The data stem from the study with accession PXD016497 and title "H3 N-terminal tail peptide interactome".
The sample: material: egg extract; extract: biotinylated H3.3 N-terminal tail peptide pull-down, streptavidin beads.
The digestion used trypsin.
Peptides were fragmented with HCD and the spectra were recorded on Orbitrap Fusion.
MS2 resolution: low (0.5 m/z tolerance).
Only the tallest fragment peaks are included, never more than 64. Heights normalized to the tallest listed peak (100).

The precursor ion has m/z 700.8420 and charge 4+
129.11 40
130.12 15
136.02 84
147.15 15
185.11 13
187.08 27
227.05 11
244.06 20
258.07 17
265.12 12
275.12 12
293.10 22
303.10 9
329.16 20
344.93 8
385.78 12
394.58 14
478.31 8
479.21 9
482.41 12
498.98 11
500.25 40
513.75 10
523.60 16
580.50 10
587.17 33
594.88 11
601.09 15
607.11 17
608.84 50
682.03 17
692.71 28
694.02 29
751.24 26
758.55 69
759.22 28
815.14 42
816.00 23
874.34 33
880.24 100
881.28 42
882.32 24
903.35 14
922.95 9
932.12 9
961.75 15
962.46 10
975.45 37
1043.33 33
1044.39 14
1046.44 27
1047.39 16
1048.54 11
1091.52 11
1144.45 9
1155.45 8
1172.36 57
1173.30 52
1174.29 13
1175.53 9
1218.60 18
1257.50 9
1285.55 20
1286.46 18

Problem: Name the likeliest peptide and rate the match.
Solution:
- RTGYESGEYEILGEGIGMKETPQQK, 0.99

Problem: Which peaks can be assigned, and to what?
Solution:
129.11  a1+
136.02  imm(Y)
147.15  y1+
258.07  b2+
275.12  y2+
500.25  y4+
601.09  y5+
607.11  b5+
608.84  y11++
692.71  y13-H2O++
751.24  b7+
758.55  y14++
815.14  y15++
880.24  b8+
881.28  b8+ 13C
1043.33  b9+
1044.39  b9+ 13C
1046.44  y9+
1047.39  y9+ 13C
1091.52  b20-H2O++
1155.45  b10-NH3+
1172.36  b10+
1173.30  b10+ 13C
1257.50  a11+
1285.55  b11+
1286.46  b11+ 13C